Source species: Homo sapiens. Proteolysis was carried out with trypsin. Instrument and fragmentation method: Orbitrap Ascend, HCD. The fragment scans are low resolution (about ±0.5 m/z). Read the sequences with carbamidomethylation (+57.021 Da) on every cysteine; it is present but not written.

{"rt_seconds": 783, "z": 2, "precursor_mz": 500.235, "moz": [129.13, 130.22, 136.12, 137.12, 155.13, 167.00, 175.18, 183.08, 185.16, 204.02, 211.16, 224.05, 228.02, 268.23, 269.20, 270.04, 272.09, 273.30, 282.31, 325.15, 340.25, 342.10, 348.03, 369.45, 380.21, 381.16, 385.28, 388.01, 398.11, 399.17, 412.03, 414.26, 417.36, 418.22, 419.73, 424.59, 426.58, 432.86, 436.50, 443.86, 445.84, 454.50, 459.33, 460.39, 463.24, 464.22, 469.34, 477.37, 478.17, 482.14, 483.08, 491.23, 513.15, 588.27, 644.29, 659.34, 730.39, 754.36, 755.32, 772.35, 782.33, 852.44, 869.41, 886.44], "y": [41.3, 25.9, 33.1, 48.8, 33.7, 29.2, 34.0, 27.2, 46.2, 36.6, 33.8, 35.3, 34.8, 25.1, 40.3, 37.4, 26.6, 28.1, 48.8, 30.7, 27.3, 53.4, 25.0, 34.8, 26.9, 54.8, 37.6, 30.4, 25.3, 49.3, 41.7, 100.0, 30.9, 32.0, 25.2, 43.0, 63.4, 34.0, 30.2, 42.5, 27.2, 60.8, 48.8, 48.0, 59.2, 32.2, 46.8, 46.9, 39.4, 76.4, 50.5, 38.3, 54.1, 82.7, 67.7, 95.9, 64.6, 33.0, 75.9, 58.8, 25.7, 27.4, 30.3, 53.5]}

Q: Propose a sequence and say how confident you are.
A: LNQMDQDK[+8.0142]
Chance of being right: 0.99

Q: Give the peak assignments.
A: [(137.12, "y1-18"), (155.13, "y1"), (211.16, "b2-17"), (380.21, "y3-18"), (398.11, "y3"), (443.86, "y7(2+)"), (491.23, "prec-18(2+)"), (513.15, "y4"), (644.29, "y5"), (730.39, "b6"), (772.35, "y6"), (886.44, "y7")]

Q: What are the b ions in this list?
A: b6.

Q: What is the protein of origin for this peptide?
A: DNA replication licensing factor MCM2 (MCM2, P49736), residues 735 to 742.

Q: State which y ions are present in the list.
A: y1, y3, y4, y5, y6 and y7.